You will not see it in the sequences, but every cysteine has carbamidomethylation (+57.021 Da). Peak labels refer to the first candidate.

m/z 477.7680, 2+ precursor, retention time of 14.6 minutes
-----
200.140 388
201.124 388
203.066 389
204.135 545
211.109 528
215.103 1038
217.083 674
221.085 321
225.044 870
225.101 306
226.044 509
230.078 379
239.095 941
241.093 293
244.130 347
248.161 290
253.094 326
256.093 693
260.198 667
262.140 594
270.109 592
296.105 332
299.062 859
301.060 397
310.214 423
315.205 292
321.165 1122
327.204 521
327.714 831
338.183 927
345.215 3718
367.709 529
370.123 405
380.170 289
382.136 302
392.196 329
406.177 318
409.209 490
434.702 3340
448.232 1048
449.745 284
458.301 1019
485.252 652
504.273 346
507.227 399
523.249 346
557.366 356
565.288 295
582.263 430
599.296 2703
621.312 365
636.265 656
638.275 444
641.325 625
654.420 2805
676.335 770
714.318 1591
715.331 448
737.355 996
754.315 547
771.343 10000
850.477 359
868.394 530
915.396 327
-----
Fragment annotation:
248.161 y2 +TK
345.215 y3 +P
458.301 y4 +L
557.366 y5 +V
654.420 y6 +P
327.714 y6^2+
327.204 y3-18
Top candidate: DANPVLPTK (confidence 0.99)
Mods: none; Error: +3.4 ppm; Matched intensity: 17%; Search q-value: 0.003; Organism: Galleria mellonella; Residues whose order the peaks leave open: D1-N3, T8-K9

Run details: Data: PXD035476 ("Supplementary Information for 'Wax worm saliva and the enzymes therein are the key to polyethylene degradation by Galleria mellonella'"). Sample species: Galleria mellonella. Sample details: material: saliva; time: larva; medium: beeswax. Proteolytic enzyme: trypsin. Note that the instrument was Q Exactive HF.